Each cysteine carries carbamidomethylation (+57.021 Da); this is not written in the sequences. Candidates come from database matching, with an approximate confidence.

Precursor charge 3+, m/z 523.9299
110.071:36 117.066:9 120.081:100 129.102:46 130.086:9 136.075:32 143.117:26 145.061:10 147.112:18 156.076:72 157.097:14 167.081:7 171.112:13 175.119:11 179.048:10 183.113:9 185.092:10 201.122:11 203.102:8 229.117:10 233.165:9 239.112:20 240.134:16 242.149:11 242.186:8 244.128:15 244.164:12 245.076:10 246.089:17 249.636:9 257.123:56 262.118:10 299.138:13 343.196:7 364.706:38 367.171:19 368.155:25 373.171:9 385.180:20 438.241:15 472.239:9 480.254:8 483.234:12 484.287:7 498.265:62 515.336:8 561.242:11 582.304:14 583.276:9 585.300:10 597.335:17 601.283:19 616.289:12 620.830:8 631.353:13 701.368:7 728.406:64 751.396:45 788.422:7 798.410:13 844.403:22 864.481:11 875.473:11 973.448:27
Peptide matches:
- SGVEKDLDEVLQTH (high, 99%)
Elemental formula: C66H108N18O26
Calculated mass: 1568.7682 Da
Precursor mass error: -0.2 ppm
Bonds covered: 10 of 13
Protein match: Ribosome maturation protein SBDS (SBDS, Q9Y3A5)
Neutral mass: 1568.768 Da
Residues whose order the peaks leave open: S1-G2, K5-D6, L7-D8
Peaks accounted for: 110.07 immonium H, 117.07 a2, 145.06 b2, 156.08 y1, 239.11 y2-H2O, 244.13 b3, 249.64 y4 2+, 257.12 y2, 343.20 int LQT, 367.17 y3-H2O, 368.16 y3-NH3, 373.17 b4, 385.18 y3, 472.24 int VEKD, 480.25 y4-H2O, 498.27 y4, 597.34 y5, 616.29 b6, 844.40 b8, 973.45 b9

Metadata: The sample comes from Homo sapiens. Sample conditions: strain: K562; treatment: none (nuclear proteome); extract: nuclear extract, FASP digest; method: label-free, UPS2 spike-in. The data were collected using HCD fragmentation.